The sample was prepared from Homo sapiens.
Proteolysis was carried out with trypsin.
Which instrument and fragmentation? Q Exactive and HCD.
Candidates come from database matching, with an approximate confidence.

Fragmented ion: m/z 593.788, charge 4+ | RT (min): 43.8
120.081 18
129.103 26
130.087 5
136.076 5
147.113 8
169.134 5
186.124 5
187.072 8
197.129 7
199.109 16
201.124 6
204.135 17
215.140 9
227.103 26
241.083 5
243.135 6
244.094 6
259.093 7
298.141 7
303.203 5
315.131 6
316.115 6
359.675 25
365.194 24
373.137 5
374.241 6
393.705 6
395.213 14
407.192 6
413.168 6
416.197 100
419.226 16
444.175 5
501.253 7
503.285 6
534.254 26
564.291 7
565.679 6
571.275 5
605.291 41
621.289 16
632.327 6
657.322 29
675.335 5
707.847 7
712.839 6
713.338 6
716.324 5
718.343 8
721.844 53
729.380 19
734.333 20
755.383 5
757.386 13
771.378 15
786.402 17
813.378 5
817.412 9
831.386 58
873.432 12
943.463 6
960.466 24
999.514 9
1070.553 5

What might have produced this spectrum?
- KKGQEADLEAGGEEVPEAN(deam)GSAGK (near certain, 99%)

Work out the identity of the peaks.
129.10 b2++, 130.09 y1-NH3, 147.11 y1, 169.13 int(VP-CO), 186.12 y2-H2O, 187.07 int(AD), 197.13 int(VP), 199.11 int(PE-CO), 204.14 y2, 215.14 int(LE-CO), 227.10 int(PE), 241.08 int(EE-H2O), 243.14 int(LE), 244.09 int(GGE), 259.09 int(EE), 298.14 int(PEA), 315.13 int(GQE), 316.12 int(EAD), 373.14 int(GGEE), 407.19 y9-H2O++, 413.17 int(PEAN(deam)), 416.20 y9++, 419.23 y5, 444.18 int(QEAD), 534.25 y6, 564.29 b11++, 605.29 y7, 657.32 b13++, 712.84 b14-H2O++, 713.34 b14-NH3++, 716.32 y8-H2O, 721.84 b14++, 734.33 y8, 757.39 b7, 771.38 b15++, 813.38 y9-H2O, 831.39 y9, 999.51 b9, 1070.55 b10

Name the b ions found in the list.
b2, b7, b9, b10, b11, b13, b14 and b15.

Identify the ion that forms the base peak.
The signal at m/z 416.197 is annotated y9++: the last 9 residues (PEANGSAGK), charge 2+.

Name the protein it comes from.
Cell growth-regulating nucleolar protein (LYAR, Q9NX58), residues 224 to 247.